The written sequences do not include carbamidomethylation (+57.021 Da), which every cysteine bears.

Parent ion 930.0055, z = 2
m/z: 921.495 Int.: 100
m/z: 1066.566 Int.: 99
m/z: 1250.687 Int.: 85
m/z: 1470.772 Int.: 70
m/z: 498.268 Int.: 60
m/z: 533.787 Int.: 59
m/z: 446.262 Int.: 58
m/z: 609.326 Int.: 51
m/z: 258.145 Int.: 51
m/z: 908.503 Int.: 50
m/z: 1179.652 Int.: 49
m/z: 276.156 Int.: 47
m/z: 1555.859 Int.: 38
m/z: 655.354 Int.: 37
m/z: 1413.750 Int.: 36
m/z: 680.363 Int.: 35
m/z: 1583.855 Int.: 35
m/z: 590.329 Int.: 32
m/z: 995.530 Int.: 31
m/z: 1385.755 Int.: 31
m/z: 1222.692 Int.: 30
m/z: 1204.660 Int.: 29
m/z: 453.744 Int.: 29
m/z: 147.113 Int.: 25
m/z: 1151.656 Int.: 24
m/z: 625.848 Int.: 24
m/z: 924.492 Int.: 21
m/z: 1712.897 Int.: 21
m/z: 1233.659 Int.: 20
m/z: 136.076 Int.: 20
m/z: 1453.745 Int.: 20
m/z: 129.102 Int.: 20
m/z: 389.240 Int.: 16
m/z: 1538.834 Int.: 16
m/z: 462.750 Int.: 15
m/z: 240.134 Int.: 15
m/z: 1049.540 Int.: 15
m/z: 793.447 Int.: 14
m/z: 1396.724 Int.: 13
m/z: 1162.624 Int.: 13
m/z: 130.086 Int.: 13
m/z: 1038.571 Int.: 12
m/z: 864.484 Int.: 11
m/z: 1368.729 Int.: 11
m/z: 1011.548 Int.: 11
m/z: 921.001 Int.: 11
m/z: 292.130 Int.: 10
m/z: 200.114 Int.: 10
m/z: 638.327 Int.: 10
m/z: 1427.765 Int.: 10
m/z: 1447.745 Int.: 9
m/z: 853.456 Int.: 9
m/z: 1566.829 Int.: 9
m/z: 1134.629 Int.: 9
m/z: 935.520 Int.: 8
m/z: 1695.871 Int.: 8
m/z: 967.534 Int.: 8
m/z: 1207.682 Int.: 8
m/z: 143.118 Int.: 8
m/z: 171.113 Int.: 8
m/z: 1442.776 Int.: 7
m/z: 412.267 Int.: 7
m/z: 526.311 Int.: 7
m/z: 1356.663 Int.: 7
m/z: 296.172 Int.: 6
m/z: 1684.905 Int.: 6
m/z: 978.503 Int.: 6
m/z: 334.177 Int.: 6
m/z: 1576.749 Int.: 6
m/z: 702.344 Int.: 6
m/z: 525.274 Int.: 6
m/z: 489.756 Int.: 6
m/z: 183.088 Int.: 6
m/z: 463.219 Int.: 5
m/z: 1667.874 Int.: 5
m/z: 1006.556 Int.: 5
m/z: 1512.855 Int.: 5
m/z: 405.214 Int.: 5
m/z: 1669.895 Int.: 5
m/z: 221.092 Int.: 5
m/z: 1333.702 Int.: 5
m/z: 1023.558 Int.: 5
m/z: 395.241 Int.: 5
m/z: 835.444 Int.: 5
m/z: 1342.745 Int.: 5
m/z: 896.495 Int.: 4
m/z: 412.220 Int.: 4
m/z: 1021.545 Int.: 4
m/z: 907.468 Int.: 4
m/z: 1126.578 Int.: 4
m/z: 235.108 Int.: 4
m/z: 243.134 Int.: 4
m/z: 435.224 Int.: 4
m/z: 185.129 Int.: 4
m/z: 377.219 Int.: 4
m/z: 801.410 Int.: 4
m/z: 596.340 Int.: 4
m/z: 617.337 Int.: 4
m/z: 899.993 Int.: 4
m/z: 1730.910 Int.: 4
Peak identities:
y1	147.11
y2	276.16
y3	389.24
y4	446.26
y5	609.33
y6	680.36
y7	793.45
y8	864.48
y9	935.52
y10	1006.56
y12	1204.66
y13	1333.70
b4	526.31
b5	655.35
b7	853.46
b8	924.49
b8^2	462.75
b9	995.53
b9^2	498.27
b10	1066.57
b10^2	533.79
b11	1179.65
b11^2	590.33
b12	1250.69
b12^2	625.85
b13	1413.75
b14	1470.77
b15	1583.86
b16	1712.90
y1-H2O	129.10
y1-NH3	130.09
y2-H2O	258.15
b5-NH3	638.33
b7-H2O	835.44
b8-NH3	907.47
b8-H2O^2	453.74
b9-NH3	978.50
b9-NH3^2	489.76
b10-NH3	1049.54
b10-NH3^2	525.27
b11-NH3	1162.62
b12-NH3	1233.66
b12-NH3^2	617.34
b13-NH3	1396.72
b14-NH3	1453.75
b15-NH3	1566.83
b16-NH3	1695.87
a8	896.50
a9	967.53
a10	1038.57
a11	1151.66
a12	1222.69
a13	1385.76
a14	1442.78
a15	1555.86
a16	1684.91
precursor-H2O^2	921.00
precursor-NH3^2	921.50
internal GI-CO	143.12
internal GI	171.11
internal AL	185.13
internal YG	221.09
internal AY	235.11
internal IE	243.13
internal AYG	292.13
internal YGI	334.18
internal LAYG	405.21
internal PTAAA	412.22
internal YGIE	463.22
imm. Y	136.08
Hits:
- (+42.01)-RIVN(+0.98)EPTAAALAYGIEK (0.90)
Molecular formula: C83H135N21O27 | Mass error: +6.9 ppm

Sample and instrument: organism=Borreliella burgdorferi. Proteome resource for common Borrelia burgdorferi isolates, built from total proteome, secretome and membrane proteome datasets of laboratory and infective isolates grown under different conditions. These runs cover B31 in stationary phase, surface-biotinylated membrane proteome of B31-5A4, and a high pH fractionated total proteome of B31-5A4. Recorded for this sample: run type: fraction series; strain: B31-5A4; extract: total proteome, high pH reversed-phase fractionation; fraction: fraction 3.